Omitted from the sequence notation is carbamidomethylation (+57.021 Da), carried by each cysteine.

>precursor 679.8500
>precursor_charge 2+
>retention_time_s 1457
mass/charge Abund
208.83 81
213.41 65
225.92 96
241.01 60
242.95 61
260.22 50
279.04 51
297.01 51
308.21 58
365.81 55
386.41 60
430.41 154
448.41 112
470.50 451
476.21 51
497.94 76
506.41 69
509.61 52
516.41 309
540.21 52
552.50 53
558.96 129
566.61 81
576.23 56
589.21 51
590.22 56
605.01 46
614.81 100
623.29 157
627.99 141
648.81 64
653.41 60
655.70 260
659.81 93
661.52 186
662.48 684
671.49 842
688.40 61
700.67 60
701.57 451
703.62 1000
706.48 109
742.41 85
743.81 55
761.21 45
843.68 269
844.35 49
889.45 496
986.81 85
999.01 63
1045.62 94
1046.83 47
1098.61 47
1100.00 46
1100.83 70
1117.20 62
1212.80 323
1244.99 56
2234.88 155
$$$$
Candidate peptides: {"NQASDTSGKPLLK": "99%"}
Modified residues: none; Elemental formula: C57H99N17O21; Calculated mass: 1357.7201 Da; Bond coverage: 11 of 12; From protein: Quinone oxidoreductase, YhdH/YhfP family (dnl_52700, A0A975BCW7); Location: 204-216; Organism: Desulfonema limicola; Measured neutral mass: 1357.685 Da
Ion assignments:
260.22,y2
470.50,y4
516.41,b5
558.96,y11²⁺
623.29,y12²⁺
655.70,y6
742.41,y7
761.21,b8
843.68,y8
889.45,b9
986.81,b10
1045.62,y10
1098.61,y11-H2O
1212.80,b12
1244.99,y12

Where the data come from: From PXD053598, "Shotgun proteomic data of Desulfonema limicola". Biological source: Desulfonema limicola str. Jadebusen. Proteogenomic study of substrate-dependent catabolic and regulatory networks in the sulfate-reducing family Desulfobacteraceae. This dataset covers shotgun proteomes (soluble fraction) of Desulfonema limicola grown anaerobically with different organic substrates, here butyrate and a fatty acid mix, in biological replicates. Digestion was done with trypsin. Measured on Bruker Daltonics amaZon series. Low-resolution MS/MS; allow 0.5 m/z on fragment masses.